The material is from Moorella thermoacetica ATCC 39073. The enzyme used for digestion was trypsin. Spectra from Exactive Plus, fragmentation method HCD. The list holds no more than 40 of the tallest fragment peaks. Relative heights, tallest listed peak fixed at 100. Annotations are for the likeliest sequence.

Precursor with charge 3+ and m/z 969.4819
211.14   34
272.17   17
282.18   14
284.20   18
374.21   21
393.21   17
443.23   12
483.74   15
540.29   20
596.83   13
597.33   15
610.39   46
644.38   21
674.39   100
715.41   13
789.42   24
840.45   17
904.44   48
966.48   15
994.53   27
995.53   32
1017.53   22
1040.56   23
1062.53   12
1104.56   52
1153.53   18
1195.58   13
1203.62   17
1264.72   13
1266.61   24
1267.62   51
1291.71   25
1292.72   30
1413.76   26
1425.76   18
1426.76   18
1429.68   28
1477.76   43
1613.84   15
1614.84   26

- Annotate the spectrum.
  [(393.21, "y3 +M(ox)VK"), (674.39, "y6 +PAL"), (789.42, "y7 +D"), (904.44, "y8 +D"), (1017.53, "y9 +I"), (1104.56, "y10 +S"), (1267.62, "y11 +Y"), (1477.76, "y13 +PL"), (644.38, "b6"), (715.41, "b7 +A"), (1153.53, "b10 +YDC(cam)"), (1266.61, "b11 +I"), (1429.68, "b12 +Y"), (610.39, "y6-CH4SO"), (840.45, "y8-CH4SO"), (1040.56, "y10-CH4SO"), (1203.62, "y11-CH4SO"), (1413.76, "y13-CH4SO"), (443.23, "b4-NH3"), (211.14, "PL internal"), (282.18, "PAI internal"), (374.21, "IYP internal")]

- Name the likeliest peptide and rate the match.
  AYKPAIAYDC(cam)IYPLYSIDDPALM(ox)VK [very strong]

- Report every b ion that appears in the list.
  b6, b7, b10, b11 and b12.

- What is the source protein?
  Iron-containing alcohol dehydrogenase (Moth_1911, Q2RH78), residues 171 to 195 (shared; other genes: 1).